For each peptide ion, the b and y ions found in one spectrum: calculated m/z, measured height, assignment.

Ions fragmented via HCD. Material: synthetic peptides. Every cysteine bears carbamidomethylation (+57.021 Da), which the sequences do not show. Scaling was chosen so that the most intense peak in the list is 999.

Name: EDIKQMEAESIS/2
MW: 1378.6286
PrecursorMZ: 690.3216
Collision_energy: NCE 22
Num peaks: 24
106.050 27 y1
219.134 261 y2
245.077 66 b2
306.166 145 y3
358.161 57 b3
435.209 77 y4
437.702 12 b7^2+
473.221 63 b8^2+
486.256 25 b4
506.246 72 y5
537.742 341 b9^2+
581.258 999 b10^2+
614.314 41 b5
635.288 46 y6
637.800 180 b11^2+
745.355 99 b6
766.329 16 y7
874.398 215 b7
894.387 26 y8
945.435 172 b8
1022.482 68 y9
1074.477 456 b9
1161.509 764 b10
1274.593 15 b11

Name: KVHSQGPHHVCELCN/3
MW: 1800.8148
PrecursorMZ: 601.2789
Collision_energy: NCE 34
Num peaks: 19
133.061 716 y1
228.171 30 b2
293.091 533 y2
365.230 77 b3
406.175 21 y3
436.230 65 b8^2+
452.262 11 b4
504.760 172 b9^2+
554.294 196 b10^2+
580.320 41 b5
634.309 251 b11^2+
637.342 23 b6
695.249 11 y5
698.831 999 b12^2+
755.373 553 b13^2+
835.388 161 b14^2+
871.453 90 b8
1008.512 40 b9
1107.581 44 b10

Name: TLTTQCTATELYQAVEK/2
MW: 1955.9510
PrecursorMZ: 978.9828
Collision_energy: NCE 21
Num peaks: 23
147.113 122 y1
215.139 217 b2
276.155 431 y2
316.187 132 b3
375.224 240 y3
446.261 340 y4
545.293 171 b5
574.320 394 y5
705.324 117 b6
737.383 653 y6
770.869 202 y13^2+
806.371 162 b7
821.393 476 y14^2+
850.467 502 y7
871.917 779 y15^2+
877.408 186 b8
1080.557 647 y9
1107.499 202 b10
1151.594 464 y10
1252.642 546 y11
1412.673 999 y12
1511.705 107 b13
1641.779 191 y14